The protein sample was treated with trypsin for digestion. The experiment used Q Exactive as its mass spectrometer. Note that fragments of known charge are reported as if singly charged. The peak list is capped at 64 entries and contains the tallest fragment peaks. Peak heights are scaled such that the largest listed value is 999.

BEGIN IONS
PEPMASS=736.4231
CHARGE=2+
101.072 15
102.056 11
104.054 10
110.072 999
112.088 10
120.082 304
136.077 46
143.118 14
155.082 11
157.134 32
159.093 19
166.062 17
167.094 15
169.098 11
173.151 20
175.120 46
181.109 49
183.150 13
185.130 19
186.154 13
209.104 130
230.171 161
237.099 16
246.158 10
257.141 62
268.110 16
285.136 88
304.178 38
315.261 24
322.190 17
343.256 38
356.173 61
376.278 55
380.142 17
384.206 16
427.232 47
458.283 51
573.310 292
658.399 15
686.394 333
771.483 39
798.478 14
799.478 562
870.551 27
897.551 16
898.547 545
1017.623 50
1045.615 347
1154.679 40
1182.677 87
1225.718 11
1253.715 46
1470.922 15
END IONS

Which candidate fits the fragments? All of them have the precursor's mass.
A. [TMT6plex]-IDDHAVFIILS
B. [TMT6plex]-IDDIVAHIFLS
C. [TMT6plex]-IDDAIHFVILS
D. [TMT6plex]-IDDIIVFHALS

D; [TMT6plex]-IDDIIVFHALS.

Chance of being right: 99%
Annotation: Imm-H = 110.072, Imm-F = 120.082, int. AL-28 = 157.134, int. HA-28 = 181.109, int. AL = 185.130, int. HA = 209.104, cleaved tag = 230.171, int. FH-28 = 257.141, int. FH = 285.136, a1 = 315.261, int. HAL = 322.190, b1 = 343.256, int. FHA = 356.173, int. VFH = 384.206, y4 = 427.232, b2 = 458.283, b3 = 573.310, a4 = 658.399, b4 = 686.394, a5 = 771.483, b5 = 799.478, a6 = 870.551, b6 = 898.547, a7 = 1017.623, b7 = 1045.615, a8 = 1154.679, b8 = 1182.677, a9 = 1225.718, b9 = 1253.715